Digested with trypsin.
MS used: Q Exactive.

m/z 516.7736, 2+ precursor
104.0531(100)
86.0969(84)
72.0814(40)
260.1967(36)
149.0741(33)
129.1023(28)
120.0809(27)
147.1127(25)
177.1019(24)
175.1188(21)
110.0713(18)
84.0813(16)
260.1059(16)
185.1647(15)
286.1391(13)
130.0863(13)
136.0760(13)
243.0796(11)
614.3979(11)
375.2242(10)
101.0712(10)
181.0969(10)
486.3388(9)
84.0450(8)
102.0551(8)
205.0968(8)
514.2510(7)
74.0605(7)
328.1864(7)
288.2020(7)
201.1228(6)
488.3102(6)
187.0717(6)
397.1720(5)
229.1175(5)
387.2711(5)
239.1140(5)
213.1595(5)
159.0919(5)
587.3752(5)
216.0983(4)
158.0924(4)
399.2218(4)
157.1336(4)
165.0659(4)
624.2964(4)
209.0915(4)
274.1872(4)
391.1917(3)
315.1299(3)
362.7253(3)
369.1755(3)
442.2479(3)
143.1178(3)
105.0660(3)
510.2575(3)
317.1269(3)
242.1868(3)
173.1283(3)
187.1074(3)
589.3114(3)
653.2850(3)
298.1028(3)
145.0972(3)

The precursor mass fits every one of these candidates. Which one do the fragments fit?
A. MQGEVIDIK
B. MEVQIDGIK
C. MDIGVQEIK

Chosen: A (MQGEVIDIK). b and y ions with a match: 7 for A, 2 for B and 2 for C.

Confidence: confident
Annotated peaks: {"V immonium": 72.0814, "E-H2O immonium": 84.0450, "K-NH3 immonium": 84.0813, "L/I immonium": 86.0969, "Q immonium": 101.0712, "E immonium": 102.0551, "M immonium": 104.0531, "y1-H2O": 129.1023, "y1-NH3": 130.0863, "y1": 147.1127, "VI-CO internal": 185.1647, "GE internal": 187.0717, "EV-CO internal": 201.1228, "VI internal": 213.1595, "EV internal": 229.1175, "y2-H2O": 242.1868, "b2-NH3": 243.0796, "b2": 260.1059, "y2": 260.1967, "GEV internal": 286.1391, "QGE internal": 315.1299, "b3": 317.1269, "VID internal": 328.1864, "y3": 375.2242, "GEVI internal": 399.2218, "y8-H2O^2": 442.2479, "y4": 488.3102, "y5": 587.3752}